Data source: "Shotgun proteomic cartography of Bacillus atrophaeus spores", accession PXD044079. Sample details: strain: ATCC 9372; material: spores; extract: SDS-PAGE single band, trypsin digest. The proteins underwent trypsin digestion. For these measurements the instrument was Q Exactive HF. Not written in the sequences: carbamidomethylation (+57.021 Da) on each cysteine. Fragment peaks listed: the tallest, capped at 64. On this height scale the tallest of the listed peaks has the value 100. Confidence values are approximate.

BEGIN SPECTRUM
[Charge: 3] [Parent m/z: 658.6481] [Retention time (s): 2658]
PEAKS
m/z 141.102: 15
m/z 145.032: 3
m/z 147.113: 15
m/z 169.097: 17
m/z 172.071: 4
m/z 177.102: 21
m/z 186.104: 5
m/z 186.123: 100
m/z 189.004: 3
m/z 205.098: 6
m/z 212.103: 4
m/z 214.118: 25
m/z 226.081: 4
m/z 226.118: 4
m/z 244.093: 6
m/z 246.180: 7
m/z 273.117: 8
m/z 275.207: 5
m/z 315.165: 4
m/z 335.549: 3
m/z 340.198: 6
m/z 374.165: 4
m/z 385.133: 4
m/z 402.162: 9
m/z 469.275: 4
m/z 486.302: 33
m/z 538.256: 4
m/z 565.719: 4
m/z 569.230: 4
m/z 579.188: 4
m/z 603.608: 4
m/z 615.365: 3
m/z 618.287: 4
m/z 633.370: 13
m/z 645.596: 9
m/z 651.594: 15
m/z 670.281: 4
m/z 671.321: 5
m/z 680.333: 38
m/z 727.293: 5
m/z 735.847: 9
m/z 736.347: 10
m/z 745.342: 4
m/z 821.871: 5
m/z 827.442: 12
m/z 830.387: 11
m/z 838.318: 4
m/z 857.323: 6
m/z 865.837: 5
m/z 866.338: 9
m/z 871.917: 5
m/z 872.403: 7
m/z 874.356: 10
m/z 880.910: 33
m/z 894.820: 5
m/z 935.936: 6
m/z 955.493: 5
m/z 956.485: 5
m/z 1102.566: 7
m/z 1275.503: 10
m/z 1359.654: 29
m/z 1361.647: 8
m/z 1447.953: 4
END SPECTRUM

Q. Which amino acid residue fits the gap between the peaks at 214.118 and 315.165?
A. The two peaks differ by 101.047; this matches threonine (T), residue mass 101.048.

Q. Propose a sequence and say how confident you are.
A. NVTGNEPCFQGHFPNKK [near certain, 99%]

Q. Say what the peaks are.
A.
y1	147.113
int(GN)	172.071
a2	186.123
int(PN)	212.103
b2	214.118
int(NE-H2O)	226.081
int(NE)	244.093
int(TGN)	273.117
y2	275.207
b3	315.165
int(PNK)	340.198
int(TGNE)	402.162
y4-NH3	469.275
y4	486.302
y5	633.370
y11++	680.333
int(PCFQGH)	727.293
y12-H2O++	735.847
y12-NH3++	736.347
y14-NH3++	821.871
y7	827.442
y14++	830.387
y15-NH3++	872.403
y15++	880.910
y9	1102.566
y11	1359.654

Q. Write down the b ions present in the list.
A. b2 and b3.

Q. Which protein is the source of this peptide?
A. (3R)-hydroxymyristoyl-ACP dehydratase (fabZ, A0ABM5LTM0), residues 38 to 54.

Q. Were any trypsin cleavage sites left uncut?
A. The count is 1, after K16.

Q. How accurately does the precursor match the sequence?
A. We calculate m/z 658.6477, so the error is +0.6 ppm.